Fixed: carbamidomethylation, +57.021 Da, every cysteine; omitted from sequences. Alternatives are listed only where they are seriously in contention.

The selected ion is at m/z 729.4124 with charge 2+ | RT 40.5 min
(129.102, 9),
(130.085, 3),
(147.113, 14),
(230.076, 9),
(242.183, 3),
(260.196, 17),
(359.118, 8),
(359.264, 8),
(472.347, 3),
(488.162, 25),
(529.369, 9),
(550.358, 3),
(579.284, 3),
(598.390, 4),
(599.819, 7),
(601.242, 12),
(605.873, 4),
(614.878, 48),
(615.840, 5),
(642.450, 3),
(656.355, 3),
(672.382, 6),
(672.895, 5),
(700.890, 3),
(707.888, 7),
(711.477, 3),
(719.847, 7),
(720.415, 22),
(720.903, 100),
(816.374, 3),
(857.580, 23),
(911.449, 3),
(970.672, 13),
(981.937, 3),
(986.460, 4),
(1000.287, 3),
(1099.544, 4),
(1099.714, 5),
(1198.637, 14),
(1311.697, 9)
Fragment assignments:
147.113	y1
260.196	y2
359.264	y3
472.347	y4
529.369	y5
642.450	y6
857.580	y8
970.672	y9
1099.714	y10
550.358	y10 2+
614.878	y11 2+
672.382	y12 2+
230.076	b2
359.118	b3
488.162	b4
601.242	b5
816.374	b7
986.460	b9
1099.544	b10
1198.637	b11
599.819	b11 2+
1311.697	b12
656.355	b12 2+
129.102	y1-H2O
130.085	y1-NH3
242.183	y2-H2O
711.477	y7-H2O
605.873	y11-H2O 2+
911.449	b8-H2O
720.415	parent-H2O 2+
720.903	parent-NH3 2+
Candidates, best first:
* NDEEIKSLGLVLK 99%
Molecular formula: C64H112N16O22; Precursor error: -2.4 ppm; Intensity explained: 91%; Bond coverage: 11 of 12; Stretches of unproven order: K6-S7

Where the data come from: Recorded for this sample: run type: standard. MS/MS fragmentation: HCD. Source: synthetic peptides.